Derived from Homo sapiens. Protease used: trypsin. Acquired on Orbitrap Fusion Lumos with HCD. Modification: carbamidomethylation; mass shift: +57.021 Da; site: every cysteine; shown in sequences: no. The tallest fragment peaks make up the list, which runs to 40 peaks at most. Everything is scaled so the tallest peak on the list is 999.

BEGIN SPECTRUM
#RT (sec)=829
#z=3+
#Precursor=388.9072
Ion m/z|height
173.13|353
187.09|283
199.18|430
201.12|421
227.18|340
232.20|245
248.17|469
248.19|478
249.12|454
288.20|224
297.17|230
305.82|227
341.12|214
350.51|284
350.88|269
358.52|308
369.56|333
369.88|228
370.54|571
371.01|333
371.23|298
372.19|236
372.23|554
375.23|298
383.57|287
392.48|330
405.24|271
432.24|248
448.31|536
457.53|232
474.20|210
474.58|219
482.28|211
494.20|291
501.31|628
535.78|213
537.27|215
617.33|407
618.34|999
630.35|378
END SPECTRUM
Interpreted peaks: b6 618.34, y7-H2O(2+) 372.23, y4 448.31, y2 248.19, b2 232.20
Top candidate: VK(+4)GDVDVSLPK(+4)
Assignment confidence: unlikely, 30%
Close rivals: none